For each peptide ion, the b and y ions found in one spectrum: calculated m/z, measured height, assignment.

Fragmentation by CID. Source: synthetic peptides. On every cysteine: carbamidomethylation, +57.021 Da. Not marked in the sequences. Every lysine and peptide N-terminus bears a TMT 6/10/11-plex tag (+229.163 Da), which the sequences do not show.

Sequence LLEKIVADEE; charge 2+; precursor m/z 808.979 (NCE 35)
343.25	90 <b1>
456.34	60 <b2>
516.79	10 <y7^2+>
528.37	280 <b5^2+>
577.90	580 <b6^2+>
585.38	110 <b3>
613.42	200 <b7^2+>
670.93	1000 <b8^2+>
735.45	520 <b9^2+>
942.64	40 <b4>
1032.58	80 <y7>
1055.72	40 <b5>
1154.79	30 <b6>
1161.62	60 <y8>
1225.83	10 <b7>
1274.70	80 <y9>

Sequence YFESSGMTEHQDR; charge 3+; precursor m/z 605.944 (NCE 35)
175.12	37 <y1>
278.14	222 <y4^2+>
290.15	111 <y2>
342.66	37 <y5^2+>
393.23	259 <b1>
418.20	352 <y3>
458.70	148 <y7^2+>
487.21	315 <y8^2+>
530.73	333 <y9^2+>
540.30	185 <b2>
555.26	1000 <y4>
574.24	759 <y10^2+>
638.76	130 <y11^2+>
669.34	426 <b3>
684.31	556 <y5>
699.81	259 <b10^2+>
712.30	19 <y12^2+>
756.38	296 <b4>
763.84	167 <b11^2+>
785.35	685 <y6>
821.36	667 <b12^2+>
843.41	204 <b5>
900.43	667 <b6>
916.39	56 <y7>
973.42	148 <y8>
1031.47	167 <b7>
1060.45	56 <y9>
1132.52	56 <b8>
1147.48	19 <y10>
1261.56	74 <b9>

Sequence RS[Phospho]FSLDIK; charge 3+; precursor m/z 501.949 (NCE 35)
193.64	70 <b1^2+>
277.14	250 <b2^2+>
302.70	190 <y3^2+>
350.67	60 <b3^2+>
359.24	80 <y4^2+>
376.28	540 <y1>
386.27	80 <b1>
394.19	200 <b4^2+>
402.76	40 <y5^2+>
450.73	290 <b5^2+>
476.29	150 <y6^2+>
489.36	1000 <y2>
508.24	260 <b6^2+>
553.27	20 <b2>
564.79	220 <b7^2+>
604.39	660 <y3>
700.34	10 <b3>
717.47	370 <y4>
787.37	60 <b4>
804.50	100 <y5>
951.57	80 <y6>

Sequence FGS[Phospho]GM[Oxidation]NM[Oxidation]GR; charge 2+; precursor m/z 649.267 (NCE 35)
232.14	50 <y2>
349.14	110 <y6^2+>
377.24	110 <b1>
379.18	60 <y3>
432.64	10 <y7^2+>
434.26	110 <b2>
461.15	30 <y8^2+>
493.22	150 <y4>
640.25	770 <y5>
658.28	20 <b4>
697.28	1000 <y6>
805.32	120 <b5>
864.27	40 <y7>
919.36	80 <b6>
921.30	60 <y8>
1066.39	40 <b7>
1123.42	50 <b8>

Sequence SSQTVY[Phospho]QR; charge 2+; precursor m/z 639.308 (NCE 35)
303.18	90 <y2>
317.20	220 <b1>
323.14	20 <y4^2+>
373.67	20 <y5^2+>
404.23	200 <b2>
481.21	20 <y7^2+>
532.29	450 <b3>
546.21	540 <y3>
633.34	140 <b4>
645.28	100 <y4>
732.41	1000 <b5>
746.32	430 <y5>
874.38	30 <y6>
961.41	380 <y7>
975.44	240 <b6>
1103.50	590 <b7>

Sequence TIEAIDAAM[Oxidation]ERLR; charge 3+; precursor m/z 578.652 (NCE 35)
431.73	667 <y7^2+>
644.38	333 <b4>
723.88	167 <b11^2+>
757.47	333 <b5>
780.42	333 <b12^2+>
872.49	1000 <b6>

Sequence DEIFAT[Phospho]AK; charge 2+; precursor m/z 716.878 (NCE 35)
345.20	110 <b1>
376.28	1000 <y1>
447.31	620 <y2>
474.24	230 <b2>
480.26	10 <y6^2+>
544.78	30 <y7^2+>
587.32	210 <b3>
628.33	50 <y3>
699.36	330 <y4>
734.39	110 <b4>
805.43	120 <b5>
846.43	90 <y5>
959.52	160 <y6>
1057.48	50 <b7>
1088.56	40 <y7>

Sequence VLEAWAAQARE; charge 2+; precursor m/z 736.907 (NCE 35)
287.65	82 <y5^2+>
304.16	20 <y2>
323.17	41 <y6^2+>
329.24	551 <b1>
375.20	61 <y3>
416.21	143 <y7^2+>
442.32	306 <b2>
451.73	41 <y8^2+>
503.26	122 <y4>
516.25	82 <y9^2+>
571.37	816 <b3>
572.79	735 <y10^2+>
574.29	286 <y5>
642.40	633 <b4>
645.33	449 <y6>
663.38	837 <b10^2+>
828.48	449 <b5>
831.41	449 <y7>
899.52	551 <b6>
902.45	1000 <y8>
970.56	367 <b7>
1031.49	592 <y9>
1098.61	184 <b8>
1144.57	939 <y10>
1169.65	102 <b9>

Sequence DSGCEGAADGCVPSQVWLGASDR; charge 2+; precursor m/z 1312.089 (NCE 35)
432.23	10 <b2>
489.25	20 <b3>
505.24	50 <y5>
618.32	30 <y6>
649.28	40 <b4>
778.32	130 <b5>
804.40	110 <y7>
835.35	80 <b6>
903.47	60 <y8>
906.38	140 <b7>
977.42	110 <b8>
987.95	10 <y19^2+>
1031.53	40 <y9>
1067.97	10 <y20^2+>
1092.45	1000 <b9>
1096.48	20 <y21^2+>
1118.56	40 <y10>
1139.99	20 <y22^2+>
1149.47	50 <b10>
1215.61	580 <y11>
1408.57	250 <b12>
1474.71	30 <y13>
1505.62	20 <b13>
1531.73	810 <y14>
1592.65	10 <b14>
1646.76	80 <y15>
1717.80	50 <y16>
1720.71	40 <b15>
1788.83	20 <y17>
1819.78	70 <b16>
1845.85	90 <y18>